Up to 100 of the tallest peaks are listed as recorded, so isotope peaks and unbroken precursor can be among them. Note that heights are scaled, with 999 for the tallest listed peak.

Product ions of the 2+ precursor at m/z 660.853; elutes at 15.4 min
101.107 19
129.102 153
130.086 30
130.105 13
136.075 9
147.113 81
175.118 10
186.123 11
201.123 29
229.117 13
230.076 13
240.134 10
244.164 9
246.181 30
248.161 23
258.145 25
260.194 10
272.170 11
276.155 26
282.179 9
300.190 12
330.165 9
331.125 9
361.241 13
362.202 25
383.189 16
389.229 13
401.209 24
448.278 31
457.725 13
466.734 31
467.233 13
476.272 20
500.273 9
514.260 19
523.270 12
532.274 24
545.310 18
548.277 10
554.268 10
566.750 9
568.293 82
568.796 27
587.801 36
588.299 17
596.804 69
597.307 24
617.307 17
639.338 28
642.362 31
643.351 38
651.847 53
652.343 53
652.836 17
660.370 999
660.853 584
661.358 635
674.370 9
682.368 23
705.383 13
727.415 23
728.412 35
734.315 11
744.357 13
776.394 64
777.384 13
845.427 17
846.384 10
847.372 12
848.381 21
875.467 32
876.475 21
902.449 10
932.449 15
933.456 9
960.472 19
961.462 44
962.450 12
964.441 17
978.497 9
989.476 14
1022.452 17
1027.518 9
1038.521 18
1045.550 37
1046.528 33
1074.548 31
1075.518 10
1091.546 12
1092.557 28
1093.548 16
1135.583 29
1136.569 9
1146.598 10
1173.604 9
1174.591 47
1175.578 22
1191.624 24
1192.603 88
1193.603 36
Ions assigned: 147.113 y1, 276.155 y2, 476.272 y4, 639.338 y5, 776.394 y6, 875.467 y7, 1038.521 y8, 1135.583 y9, 568.293 y9 2+, 1192.603 y10, 596.804 y10 2+, 186.123 b2, 545.310 b5, 682.368 b6, 845.427 b7, 932.449 b8, 466.734 b8 2+, 1045.550 b9, 523.270 b9 2+, 1174.591 b10, 587.801 b10 2+, 129.102 y1-H2O, 130.086 y1-NH3, 258.145 y2-H2O, 1175.578 y10-NH3, 457.725 b8-H2O 2+, 1027.518 b9-H2O, 101.107 a1, 1146.598 a10, 651.847 p-H2O 2+, 660.853 p 2+, 201.123 internal SL, 330.165 internal SLE, 136.075 imm Y, 130.105 y1-H2O isotope, 467.233 b8 2+ isotope, 568.796 y9 2+ isotope, 588.299 b10 2+ isotope, 597.307 y10 2+ isotope, 652.343 p-H2O 2+ isotope, 661.358 p 2+ isotope, 876.475 y7 isotope, 933.456 b8 isotope, 1193.603 y10 isotope
Candidate: KGPYVHYSLEK (confidence 99%)
Matched intensity: 57%; Backbone bonds with an ion: 10 of 10; Taxon: Cellulophaga lytica; Neutral mass: 1319.691 Da

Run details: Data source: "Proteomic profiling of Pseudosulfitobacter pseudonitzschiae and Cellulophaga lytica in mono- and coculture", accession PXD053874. The study covers Cellulophaga lytica and Pseudosulfitobacter pseudonitzschiae. Sample details: material: cells from agar colonies; medium: RMAR agar (1.2% agar). Proteolysis was carried out with trypsin. Instrument = Orbitrap Exploris 480; fragmentation = HCD.